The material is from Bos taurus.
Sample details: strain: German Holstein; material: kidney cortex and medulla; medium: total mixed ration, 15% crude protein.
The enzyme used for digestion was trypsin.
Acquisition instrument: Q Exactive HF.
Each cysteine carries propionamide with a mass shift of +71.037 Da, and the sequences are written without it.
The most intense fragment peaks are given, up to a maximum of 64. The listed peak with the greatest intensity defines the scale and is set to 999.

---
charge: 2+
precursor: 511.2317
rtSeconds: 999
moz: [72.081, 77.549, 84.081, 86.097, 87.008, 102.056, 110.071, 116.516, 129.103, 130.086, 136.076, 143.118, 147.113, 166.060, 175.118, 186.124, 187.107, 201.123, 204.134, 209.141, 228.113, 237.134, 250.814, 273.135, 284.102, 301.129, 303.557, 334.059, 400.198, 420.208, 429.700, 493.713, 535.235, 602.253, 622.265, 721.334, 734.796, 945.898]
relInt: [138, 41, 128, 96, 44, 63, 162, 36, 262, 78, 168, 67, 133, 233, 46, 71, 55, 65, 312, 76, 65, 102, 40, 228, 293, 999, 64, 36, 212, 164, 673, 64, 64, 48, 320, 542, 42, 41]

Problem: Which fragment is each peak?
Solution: 72.081 [imm. V], 84.081 [imm. K-17], 102.056 [imm. E], 110.071 [imm. H], 129.103 [y1-18], 130.086 [y1-17], 136.076 [imm. Y], 147.113 [y1], 186.124 [y2-18], 187.107 [y2-17], 204.134 [y2], 209.141 [int(HV-28)], 237.134 [int(HV)], 273.135 [a2], 301.129 [b2], 400.198 [b3], 420.208 [y4], 429.700 [y8(2+)], 535.235 [y5], 602.253 [b5], 622.265 [y6], 721.334 [y7]

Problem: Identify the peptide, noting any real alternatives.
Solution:
1. YHVSDSEGK, probability 99%

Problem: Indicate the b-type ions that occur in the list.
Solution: b2, b3 and b5.

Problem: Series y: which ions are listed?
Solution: y1, y2, y4, y5, y6, y7 and y8.